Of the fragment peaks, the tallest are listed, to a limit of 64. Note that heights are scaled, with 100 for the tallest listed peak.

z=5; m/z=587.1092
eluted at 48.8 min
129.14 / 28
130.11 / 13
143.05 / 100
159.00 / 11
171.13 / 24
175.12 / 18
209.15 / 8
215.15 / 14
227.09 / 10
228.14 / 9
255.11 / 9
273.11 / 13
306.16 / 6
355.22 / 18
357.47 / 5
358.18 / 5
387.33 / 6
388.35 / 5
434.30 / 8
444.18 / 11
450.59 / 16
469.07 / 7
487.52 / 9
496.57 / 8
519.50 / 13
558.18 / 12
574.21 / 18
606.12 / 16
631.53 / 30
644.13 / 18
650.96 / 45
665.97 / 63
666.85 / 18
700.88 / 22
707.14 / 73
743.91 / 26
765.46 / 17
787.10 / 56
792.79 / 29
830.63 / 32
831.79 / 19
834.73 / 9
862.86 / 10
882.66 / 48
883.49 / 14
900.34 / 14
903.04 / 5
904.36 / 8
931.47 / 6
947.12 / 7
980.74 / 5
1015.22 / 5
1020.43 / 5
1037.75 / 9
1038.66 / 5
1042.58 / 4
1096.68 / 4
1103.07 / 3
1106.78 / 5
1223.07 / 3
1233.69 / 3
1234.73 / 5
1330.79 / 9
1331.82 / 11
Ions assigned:
mz,ion
175.12,y1 +R
900.34,y7
519.50,y8++ +H
1233.69,y10 +PV
1330.79,y11 +P
665.97,y11++
765.46,y13++ +AQ
882.66,y15++ +PH
631.53,y16+++ +K
707.14,y18+++ +PE
830.63,y21+++ +LEE
171.13,b2 +GL
1020.43,y8-NH3
143.05,a2
Top candidate: GLGSQLEEPEKPHAQPPVHLQSLFHR
Match confidence: very strong, 99%
Competing matches: none
Modified residues: none
Molecular formula: C131H203N39O38
Monoisotopic mass: 2930.5151 Da
Mass error: -1.9 ppm
Protein's organism: Mus musculus
Neutral mass: 2930.510 Da

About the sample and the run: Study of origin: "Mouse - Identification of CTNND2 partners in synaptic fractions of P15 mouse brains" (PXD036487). The sample is from Mus musculus. The proteins had been digested by trypsin. The instrument in this experiment was Orbitrap Fusion; ions were fragmented by HCD. Expect fragment mass errors of up to 0.5 m/z.